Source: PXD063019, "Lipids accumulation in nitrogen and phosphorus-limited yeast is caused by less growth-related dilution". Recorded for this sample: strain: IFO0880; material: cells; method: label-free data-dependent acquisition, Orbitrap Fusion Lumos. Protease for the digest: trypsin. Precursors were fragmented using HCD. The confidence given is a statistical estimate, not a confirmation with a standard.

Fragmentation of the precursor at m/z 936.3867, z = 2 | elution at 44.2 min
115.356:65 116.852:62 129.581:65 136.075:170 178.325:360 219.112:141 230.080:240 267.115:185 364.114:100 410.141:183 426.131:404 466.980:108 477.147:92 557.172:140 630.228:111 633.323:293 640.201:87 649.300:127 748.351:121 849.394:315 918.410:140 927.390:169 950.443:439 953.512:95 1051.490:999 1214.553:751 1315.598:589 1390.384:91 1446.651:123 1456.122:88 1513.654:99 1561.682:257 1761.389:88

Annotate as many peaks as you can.
y6 (633.323) | y7 (748.351) | y8 (849.394) | y9 (950.443) | y10 (1051.490) | y11 (1214.553) | y12 (1315.598) | y13 (1446.651) | y14 (1561.682) | b3 (426.131) | b4 (557.172) | y12-H2O^2 (649.300) | b5-H2O (640.201) | precursor-H2O^2 (927.390) | imm. Y (136.075)

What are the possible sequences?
{"YM(ox)DMTYTTTDSEGNVK": "98%"}